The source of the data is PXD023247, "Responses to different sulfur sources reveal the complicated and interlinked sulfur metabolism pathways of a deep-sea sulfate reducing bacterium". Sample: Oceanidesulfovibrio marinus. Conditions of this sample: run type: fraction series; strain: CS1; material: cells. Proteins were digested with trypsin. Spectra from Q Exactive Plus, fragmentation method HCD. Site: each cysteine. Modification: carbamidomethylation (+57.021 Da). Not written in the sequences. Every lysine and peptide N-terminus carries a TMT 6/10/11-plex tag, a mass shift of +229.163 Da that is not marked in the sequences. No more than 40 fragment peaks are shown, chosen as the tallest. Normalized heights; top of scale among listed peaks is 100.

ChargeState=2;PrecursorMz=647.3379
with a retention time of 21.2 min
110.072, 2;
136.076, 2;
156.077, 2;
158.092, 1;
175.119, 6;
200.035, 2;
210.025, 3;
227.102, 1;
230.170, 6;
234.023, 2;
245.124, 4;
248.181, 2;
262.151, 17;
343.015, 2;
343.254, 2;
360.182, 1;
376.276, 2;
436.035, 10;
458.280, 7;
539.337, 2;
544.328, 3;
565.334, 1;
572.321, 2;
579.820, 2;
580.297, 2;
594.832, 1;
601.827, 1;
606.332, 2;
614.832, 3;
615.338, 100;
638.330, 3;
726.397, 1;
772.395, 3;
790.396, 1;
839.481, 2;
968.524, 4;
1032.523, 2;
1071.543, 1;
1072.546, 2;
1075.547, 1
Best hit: LDNM(+15.99)ALESR
Confidence: confident, 99%
Lower-ranked matches: none in contention
Elemental formula: C50[13C]4H93N14[15N]O19S
Precursor error: +1.2 ppm
Matched intensity: 77%
Backbone bonds with an ion: 6 of 8
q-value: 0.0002
Measured neutral mass: 1292.661 Da
Peaks accounted for: 158.09: y1-NH3; 175.12: y1; 230.17: cleaved tag; 245.12: y2-NH3; 262.15: y2; 343.25: b1; 458.28: b2; 544.33: a3; 572.32: b3; 615.34: prec-CH4SO 2+; 638.33: prec-H2O 2+; 726.40: b5-CH4SO; 772.40: y7-CH4SO; 790.40: b5; 839.48: b6-CH4SO; 968.52: b7-CH4SO; 1032.52: b7